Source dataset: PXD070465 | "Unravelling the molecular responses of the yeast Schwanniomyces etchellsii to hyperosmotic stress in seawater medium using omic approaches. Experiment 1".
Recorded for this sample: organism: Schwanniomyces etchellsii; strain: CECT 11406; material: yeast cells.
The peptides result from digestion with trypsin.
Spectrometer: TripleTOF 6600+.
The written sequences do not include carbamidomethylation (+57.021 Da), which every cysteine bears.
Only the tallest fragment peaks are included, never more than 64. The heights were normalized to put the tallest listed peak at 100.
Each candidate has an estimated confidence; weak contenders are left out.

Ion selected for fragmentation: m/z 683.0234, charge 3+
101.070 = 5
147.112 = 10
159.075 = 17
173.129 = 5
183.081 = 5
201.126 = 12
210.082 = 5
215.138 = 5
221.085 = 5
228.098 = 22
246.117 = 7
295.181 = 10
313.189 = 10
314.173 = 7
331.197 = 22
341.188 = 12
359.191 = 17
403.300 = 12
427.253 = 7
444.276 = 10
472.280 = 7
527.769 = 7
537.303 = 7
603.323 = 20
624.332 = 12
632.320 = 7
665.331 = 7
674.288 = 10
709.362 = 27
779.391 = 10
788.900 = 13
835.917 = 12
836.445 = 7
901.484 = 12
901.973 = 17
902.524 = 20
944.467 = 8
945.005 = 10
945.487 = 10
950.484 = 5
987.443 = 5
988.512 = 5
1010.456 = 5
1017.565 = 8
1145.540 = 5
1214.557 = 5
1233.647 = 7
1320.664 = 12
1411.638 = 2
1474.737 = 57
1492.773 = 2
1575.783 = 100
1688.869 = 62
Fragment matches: 147.112 y1 +K; 403.300 y3 +KK; 902.524 y8; 1017.565 y9 +D; 1233.647 y11 +TD; 1320.664 y12 +S; 709.362 y13++ +P; 1474.737 y14 +G; 1575.783 y15 +T; 1688.869 y16 +L; 901.484 y17++ +L; 945.005 y18++ +S; 988.512 y19++ +S; 159.075 b2 +AS; 359.191 b4 +SL; 472.280 b5 +L; 1145.540 b12; 779.391 y15-H2O++; 835.917 y16-H2O++; 228.098 b3-H2O; 341.188 b4-H2O; 1214.557 b13-H2O; 331.197 a4; 215.138 int(LT)
Ranking:
#1 ASSLLTGPSTDDSPVTDKKK, almost certain, 99%
Modified residues: none | Formula: C86H147N23O34 | Calculated monoisotopic mass: 2046.0481 Da | Error: +0.1 ppm | Explained intensity: 67% | Cleavages seen: 13 of 19 | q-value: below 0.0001 | Measured neutral mass: 2046.048 Da | Residues whose order the peaks leave open: T10-D11, S13-D17